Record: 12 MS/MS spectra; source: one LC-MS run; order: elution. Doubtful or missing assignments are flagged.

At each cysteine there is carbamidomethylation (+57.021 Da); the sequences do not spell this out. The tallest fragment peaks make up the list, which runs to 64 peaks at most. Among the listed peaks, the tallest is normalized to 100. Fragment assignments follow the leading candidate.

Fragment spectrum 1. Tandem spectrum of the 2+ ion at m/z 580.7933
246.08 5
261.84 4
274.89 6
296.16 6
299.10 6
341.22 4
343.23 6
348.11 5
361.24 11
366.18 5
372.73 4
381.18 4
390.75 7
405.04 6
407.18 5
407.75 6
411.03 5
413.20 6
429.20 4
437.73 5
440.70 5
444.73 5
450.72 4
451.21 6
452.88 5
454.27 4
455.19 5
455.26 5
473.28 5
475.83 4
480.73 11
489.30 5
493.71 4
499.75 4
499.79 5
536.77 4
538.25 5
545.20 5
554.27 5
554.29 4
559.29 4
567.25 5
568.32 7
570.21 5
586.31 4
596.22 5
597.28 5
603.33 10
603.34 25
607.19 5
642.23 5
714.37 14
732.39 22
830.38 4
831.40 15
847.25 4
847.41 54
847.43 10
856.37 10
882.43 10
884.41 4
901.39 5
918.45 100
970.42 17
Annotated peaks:
y3 +TLK: 361.24
y4 +Q: 489.30
y5 +N: 603.34
y6 +E: 732.39
y7 +D: 847.41
y8 +A: 918.45
b4: 429.20
b8: 901.39
y3-H2O: 343.23
y5-NH3: 586.31
y6-H2O: 714.37
y7-NH3: 830.38
y8-H2O^2+: 450.72
y8-NH3^2+: 451.21
b3-H2O: 296.16
Possible identities:
1) ELADENQTLK | very strong
PTMs: none
Theoretical neutral mass: 1159.5721 Da
Protein: NSFL1 cofactor p47 (NSFL1C, Q3SZC4)

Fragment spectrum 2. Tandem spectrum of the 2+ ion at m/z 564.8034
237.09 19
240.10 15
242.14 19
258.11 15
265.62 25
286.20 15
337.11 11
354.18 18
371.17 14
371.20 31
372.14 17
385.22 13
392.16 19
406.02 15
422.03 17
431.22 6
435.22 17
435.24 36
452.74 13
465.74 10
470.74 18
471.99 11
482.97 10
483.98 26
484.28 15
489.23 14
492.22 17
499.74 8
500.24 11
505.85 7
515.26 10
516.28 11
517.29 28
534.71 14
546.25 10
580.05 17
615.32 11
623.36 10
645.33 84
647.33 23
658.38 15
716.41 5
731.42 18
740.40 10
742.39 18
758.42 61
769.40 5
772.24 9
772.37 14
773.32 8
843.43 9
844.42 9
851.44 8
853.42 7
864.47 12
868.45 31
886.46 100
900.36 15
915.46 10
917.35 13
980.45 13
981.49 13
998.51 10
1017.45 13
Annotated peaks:
y4: 516.28
y5 +E: 645.33
y6 +L: 758.42
y7 +Q: 886.46
b3 +LEQ: 371.20
b4 +L: 484.28
y3-NH3: 385.22
y6-H2O: 740.40
y7-H2O: 868.45
y7-NH3^2+: 435.22
y8-NH3: 998.51
y8-NH3^2+: 499.74
internal EQLE: 500.24
Possible identities:
1) LEQLENQVR | moderate

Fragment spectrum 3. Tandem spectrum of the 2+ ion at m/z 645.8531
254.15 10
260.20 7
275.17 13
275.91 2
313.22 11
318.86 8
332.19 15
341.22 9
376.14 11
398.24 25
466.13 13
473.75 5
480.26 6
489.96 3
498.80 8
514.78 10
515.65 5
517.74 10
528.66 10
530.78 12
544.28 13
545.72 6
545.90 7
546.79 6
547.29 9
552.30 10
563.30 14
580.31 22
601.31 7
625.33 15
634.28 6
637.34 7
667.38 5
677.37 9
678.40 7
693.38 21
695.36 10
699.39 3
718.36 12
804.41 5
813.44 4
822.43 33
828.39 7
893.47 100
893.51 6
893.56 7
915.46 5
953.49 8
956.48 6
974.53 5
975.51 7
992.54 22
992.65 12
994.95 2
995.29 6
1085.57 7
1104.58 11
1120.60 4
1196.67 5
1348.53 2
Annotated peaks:
y2 +QK: 275.17
y3 +G: 332.19
y5 +TF: 580.31
y6 +I: 693.38
y7 +E: 822.43
y8 +A: 893.47
y9 +V: 992.54
y10 +Q: 1120.60
b4: 398.24
y7-H2O: 804.41
y9-H2O: 974.53
y9-NH3: 975.51
parent-NH3^2+: 637.34
Possible identities:
1) VAQVAEITFGQK | very strong
PTMs: none
Theoretical neutral mass: 1289.6980 Da
Protein: Erlin-2 (ERLIN2, Q1RMU4)

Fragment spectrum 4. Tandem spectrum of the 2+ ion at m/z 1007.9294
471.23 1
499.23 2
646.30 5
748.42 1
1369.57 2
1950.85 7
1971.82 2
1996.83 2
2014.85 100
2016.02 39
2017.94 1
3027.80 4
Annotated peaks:
y11: 1369.57
b4: 499.23
b5 +F: 646.30
parent: 2014.85
Possible identities:
1) TPYHFPTM[Oxidation]EFTENNDR | weak

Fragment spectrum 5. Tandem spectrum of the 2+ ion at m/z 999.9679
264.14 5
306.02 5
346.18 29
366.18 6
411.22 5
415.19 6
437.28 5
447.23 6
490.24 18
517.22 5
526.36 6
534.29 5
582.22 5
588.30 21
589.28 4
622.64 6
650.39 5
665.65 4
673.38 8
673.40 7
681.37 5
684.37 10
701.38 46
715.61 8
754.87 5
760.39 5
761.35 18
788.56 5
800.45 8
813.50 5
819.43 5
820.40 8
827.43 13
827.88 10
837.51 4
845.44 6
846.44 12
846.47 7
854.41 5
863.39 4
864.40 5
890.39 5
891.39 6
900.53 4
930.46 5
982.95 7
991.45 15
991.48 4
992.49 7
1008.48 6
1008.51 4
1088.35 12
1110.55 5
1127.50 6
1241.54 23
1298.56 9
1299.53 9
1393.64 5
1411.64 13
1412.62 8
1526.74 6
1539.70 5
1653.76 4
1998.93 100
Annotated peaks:
y7: 761.35
y8 +E: 890.39
y11 +SYT: 1241.54
y12 +G: 1298.56
y13 +L: 1411.64
y15 +EL: 1653.76
b3 +VM[Oxidation]V: 346.18
b5 +EL: 588.30
b6 +L: 701.38
b8 +GS: 845.44
b9 +Y: 1008.51
y13-H2O: 1393.64
b8-H2O: 827.43
parent: 1998.93
Possible identities:
1) VM[Oxidation]VELLGSYTEDNASQAR | strong
PTMs: oxidation on M2
Theoretical neutral mass: 1997.9364 Da
Protein: Eukaryotic translation initiation factor 3 subunit M (EIF3M, Q3T148)

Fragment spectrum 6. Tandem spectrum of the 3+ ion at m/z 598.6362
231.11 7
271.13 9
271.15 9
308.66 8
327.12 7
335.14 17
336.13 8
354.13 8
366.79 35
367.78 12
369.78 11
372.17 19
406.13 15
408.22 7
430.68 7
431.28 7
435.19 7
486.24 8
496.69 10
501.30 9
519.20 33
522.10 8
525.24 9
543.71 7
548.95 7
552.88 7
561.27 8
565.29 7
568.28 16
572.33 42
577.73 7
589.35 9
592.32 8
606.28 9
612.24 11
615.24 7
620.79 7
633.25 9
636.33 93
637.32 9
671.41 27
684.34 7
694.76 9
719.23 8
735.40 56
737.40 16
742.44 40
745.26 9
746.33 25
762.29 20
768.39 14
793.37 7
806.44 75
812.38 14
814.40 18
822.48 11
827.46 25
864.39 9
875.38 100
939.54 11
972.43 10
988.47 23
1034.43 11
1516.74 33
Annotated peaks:
y5: 565.29
y6 +A: 636.33
y7 +V: 735.40
y8 +A: 806.44
b4: 519.20
b6 +IN: 746.33
b7 +E: 875.38
b8 +L: 988.47
y5-CH4SO: 501.30
y6-CH4SO: 572.33
y7-CH4SO: 671.41
y8-CH4SO: 742.44
internal EEM[Oxidation]: 406.13
Possible identities:
1) LEEM[Oxidation]INELAVAM[Oxidation]TAVK | strong
PTMs: oxidation on M4 and oxidation on M12
Theoretical neutral mass: 1792.8951 Da
Protein: RNP24 (TMED2, C3V9V7)

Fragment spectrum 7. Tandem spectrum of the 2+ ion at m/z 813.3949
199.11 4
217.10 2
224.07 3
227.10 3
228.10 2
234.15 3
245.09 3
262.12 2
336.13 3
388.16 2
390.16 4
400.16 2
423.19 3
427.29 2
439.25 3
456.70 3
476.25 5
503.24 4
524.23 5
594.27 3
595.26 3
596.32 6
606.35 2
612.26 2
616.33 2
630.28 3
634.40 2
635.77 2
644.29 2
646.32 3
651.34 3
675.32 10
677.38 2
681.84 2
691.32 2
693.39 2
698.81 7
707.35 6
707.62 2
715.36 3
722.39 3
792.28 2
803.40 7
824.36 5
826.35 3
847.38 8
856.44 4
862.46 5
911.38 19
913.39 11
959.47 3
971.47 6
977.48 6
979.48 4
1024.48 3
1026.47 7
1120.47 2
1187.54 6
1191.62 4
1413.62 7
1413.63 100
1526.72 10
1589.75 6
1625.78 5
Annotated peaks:
y3 +M[Oxidation]EK: 423.19
y4 +T: 524.23
y6 +NW: 824.36
y7 +S: 911.38
y8 +L: 1024.48
y9 +Y: 1187.54
y9^2+: 594.27
y11 +PE: 1413.63
y12 +L: 1526.72
b4: 439.25
y5-CH4SO: 646.32
y11-NH3^2+: 698.81
parent: 1625.78
internal PE: 227.10
internal SNW: 388.16
Possible identities:
1) VLPEYLSNWTM[Oxidation]EK | very strong
PTMs: oxidation on M11
Theoretical neutral mass: 1624.7807 Da
Protein: Apoptosis-inducing factor 1, mitochondrial (AIFM1, A0AAA9SP56)

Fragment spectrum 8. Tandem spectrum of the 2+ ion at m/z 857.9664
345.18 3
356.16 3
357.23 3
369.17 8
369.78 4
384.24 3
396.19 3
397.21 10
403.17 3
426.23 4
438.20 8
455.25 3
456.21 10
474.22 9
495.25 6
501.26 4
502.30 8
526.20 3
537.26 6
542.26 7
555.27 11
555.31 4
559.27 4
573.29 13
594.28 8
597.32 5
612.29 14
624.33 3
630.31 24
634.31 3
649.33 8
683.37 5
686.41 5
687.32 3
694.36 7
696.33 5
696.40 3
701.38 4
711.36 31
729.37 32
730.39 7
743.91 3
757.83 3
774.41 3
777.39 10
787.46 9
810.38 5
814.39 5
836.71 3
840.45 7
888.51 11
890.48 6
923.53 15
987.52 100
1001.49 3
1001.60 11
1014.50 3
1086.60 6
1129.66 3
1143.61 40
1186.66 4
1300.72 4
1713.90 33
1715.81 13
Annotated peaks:
y4: 502.30
y6 +IA: 686.41
y7 +T: 787.46
y8 +T: 888.51
y9 +I: 1001.60
y10 +Q: 1129.66
y12 +NG: 1300.72
y14^2+ +SV: 743.91
b4-H2O: 397.21
b7-H2O: 696.33
b8-NH3: 810.38
Possible identities:
1) IDSVNGQITTIAVLDR | strong
PTMs: none
Theoretical neutral mass: 1713.9261 Da
Protein: Cadherin-2 (CDH2, P19534)
Likely co-fragmented peptide: EVASSVGVPLQDLM[Oxidation]VR (2+, m/z 858.45): b5 474.22, b6 573.29, b7 630.31, b8 729.37, y6 777.39, y7 890.48, y8 987.52, y9 1086.60, y10 1143.61

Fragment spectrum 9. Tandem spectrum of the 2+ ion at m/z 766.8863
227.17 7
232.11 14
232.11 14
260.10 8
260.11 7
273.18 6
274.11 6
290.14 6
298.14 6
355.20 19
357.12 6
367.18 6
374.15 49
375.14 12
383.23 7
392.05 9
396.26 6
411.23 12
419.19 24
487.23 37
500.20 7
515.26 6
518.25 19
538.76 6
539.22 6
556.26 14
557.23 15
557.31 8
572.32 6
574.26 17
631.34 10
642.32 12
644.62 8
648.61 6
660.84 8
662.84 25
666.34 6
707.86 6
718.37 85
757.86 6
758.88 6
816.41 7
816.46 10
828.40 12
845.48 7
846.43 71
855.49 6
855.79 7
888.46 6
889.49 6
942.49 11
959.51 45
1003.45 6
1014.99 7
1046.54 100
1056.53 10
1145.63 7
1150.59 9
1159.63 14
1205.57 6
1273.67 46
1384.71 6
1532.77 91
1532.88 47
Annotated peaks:
y3 +EDR: 419.19
y4 +V: 518.25
y5 +I: 631.34
y6 +S: 718.37
y7 +Q: 846.43
y8 +L: 959.51
y9 +S: 1046.54
y10 +L: 1159.63
y11 +N: 1273.67
b2 +CV: 260.10
b3 +N: 374.15
b4 +L: 487.23
b5 +S: 574.26
y8-NH3: 942.49
y9-NH3^2+: 515.26
b3-NH3: 357.12
b5-H2O: 556.26
b5-NH3: 557.23
a2: 232.11
parent: 1532.77
Possible identities:
1) CVNLSLQSIVEDR | very strong
PTMs: only the fixed ones
Theoretical neutral mass: 1531.7664 Da
Protein: Cell cycle and apoptosis regulator 2 (CCAR2, A0AAA9T525)

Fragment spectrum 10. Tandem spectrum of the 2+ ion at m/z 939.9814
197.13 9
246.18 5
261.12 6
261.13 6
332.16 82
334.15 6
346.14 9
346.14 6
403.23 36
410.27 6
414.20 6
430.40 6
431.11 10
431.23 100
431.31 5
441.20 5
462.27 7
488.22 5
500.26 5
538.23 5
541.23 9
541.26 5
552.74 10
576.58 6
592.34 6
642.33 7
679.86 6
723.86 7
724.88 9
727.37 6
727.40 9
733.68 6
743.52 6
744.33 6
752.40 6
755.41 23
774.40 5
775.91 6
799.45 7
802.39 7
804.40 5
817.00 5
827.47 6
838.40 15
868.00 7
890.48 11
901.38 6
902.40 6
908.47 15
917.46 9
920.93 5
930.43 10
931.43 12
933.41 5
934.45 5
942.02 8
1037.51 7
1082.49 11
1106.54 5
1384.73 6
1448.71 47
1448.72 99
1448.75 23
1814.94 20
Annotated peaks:
y2 +VK: 246.18
y8: 890.48
y9 +M[Oxidation]: 1037.51
y13: 1448.72
y14^2+ +V: 774.40
b2 +LM[Oxidation]: 261.12
b3 +A: 332.16
b4 +V: 431.23
b6 +PN: 642.33
b7 +L: 755.41
y10-H2O: 1106.54
y13-CH4SO: 1384.73
a4: 403.23
Possible identities:
1) LM[Oxidation]AVPNLSM[Oxidation]LETVDSVK | strong
PTMs: oxidation on M2 and oxidation on M9
Theoretical neutral mass: 1877.9478 Da
Protein: Pyridoxal phosphate homeostasis protein (PLPBP, Q3T0G5)

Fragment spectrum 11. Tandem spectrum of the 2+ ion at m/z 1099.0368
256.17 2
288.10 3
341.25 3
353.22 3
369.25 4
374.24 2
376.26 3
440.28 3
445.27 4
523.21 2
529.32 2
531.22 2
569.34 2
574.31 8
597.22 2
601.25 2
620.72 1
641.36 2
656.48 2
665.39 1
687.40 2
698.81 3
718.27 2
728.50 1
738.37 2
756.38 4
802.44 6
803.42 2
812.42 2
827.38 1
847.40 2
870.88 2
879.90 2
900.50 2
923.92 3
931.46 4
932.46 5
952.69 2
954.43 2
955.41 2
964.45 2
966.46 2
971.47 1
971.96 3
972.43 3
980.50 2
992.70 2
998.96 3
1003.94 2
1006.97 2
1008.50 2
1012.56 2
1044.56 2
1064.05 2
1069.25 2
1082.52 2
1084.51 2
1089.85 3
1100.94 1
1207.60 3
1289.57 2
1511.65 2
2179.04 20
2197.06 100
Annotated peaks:
y3 +VQK: 374.24
y4 +A: 445.27
y5 +E: 574.31
y6 +L: 687.40
y7 +D: 802.44
y8 +E: 931.46
y9 +I: 1044.56
y10 +Y: 1207.60
y17^2+: 971.47
y18^2+ +A: 1006.97
b3 +ALA: 256.17
b4 +L: 369.25
b5 +A: 440.28
b7 +NS: 641.36
b8 +D: 756.38
y15-NH3^2+: 870.88
b8-H2O: 738.37
b10-H2O: 972.43
parent: 2197.06
y17^2+ isotope: 971.96
Possible identities:
1) ALALANSDSM[Oxidation]YIEDLEAVQK | very strong
PTMs: oxidation on M10
Theoretical neutral mass: 2196.0620 Da
Protein: ESRRB protein (ESRRB, Q2T9T6)

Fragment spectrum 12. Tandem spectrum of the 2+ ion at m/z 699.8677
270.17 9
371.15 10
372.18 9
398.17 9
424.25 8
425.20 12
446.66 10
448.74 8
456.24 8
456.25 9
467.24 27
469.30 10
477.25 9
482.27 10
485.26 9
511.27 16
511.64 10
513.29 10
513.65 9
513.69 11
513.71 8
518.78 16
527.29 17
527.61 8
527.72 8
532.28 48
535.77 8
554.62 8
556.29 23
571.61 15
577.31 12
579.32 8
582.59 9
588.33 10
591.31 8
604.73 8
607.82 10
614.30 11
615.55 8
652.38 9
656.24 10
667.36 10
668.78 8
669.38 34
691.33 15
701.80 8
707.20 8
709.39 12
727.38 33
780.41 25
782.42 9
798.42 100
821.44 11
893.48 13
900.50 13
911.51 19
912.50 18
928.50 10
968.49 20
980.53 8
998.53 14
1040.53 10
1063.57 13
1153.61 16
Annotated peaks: none made
Possible identities: unknown

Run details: Species: Bos taurus. Embryo pools lysed, reduced, alkylated and Trypsin/LysC digested with PreOmics iST kit; one embryo-equivalent (~300 ng) on Aurora C18 nanoLC column, 120 min gradient, timsTOF Pro DDA-PASEF; spectral counting quantification. The digest was prepared with trypsin. Instrument used: timsTOF Pro.